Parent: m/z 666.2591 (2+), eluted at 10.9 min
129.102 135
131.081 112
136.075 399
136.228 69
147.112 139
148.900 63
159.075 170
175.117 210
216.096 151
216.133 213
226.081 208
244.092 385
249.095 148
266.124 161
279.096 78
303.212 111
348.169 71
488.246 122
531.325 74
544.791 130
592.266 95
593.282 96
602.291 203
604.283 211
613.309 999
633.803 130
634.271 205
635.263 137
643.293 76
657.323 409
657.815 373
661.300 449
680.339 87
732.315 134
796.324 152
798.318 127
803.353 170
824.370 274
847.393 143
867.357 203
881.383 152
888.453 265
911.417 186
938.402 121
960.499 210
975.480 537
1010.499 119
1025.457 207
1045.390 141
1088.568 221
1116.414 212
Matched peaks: 175.12: y1+ +R | 635.26: y5+ | 798.32: y6+ +Y | 1045.39: y8+ +C(cam)S | 1116.41: y9+ +A | 216.10: b2+ +SQ | 867.36: y7-H2O+ | 136.08: imm. Y
Proposed peptide: SQAC(cam)SYGDQC(cam)R
Assignment confidence: 0.98
Chemical formula: C50H78N18O21S2
Precursor mass error: +0.5 ppm
Matched intensity: 16%
Cleavages seen: 5 of 10
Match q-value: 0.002
Protein: RNA-binding protein pos-1 (pos-1, G5EF15)
Protein positions: 110-120
Organism: Caenorhabditis elegans
Order taken from the database: S1-Q2, C4-S5, G7-C10

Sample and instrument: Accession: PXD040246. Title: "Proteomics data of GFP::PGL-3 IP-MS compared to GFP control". The analysed material came from Caenorhabditis elegans. The sample: material: embryos; treatment: heat stress (26 °C); extract: GFP-Trap immunoprecipitation. The peptides result from digestion with trypsin. How were the spectra acquired? On Orbitrap Exploris 480, using HCD.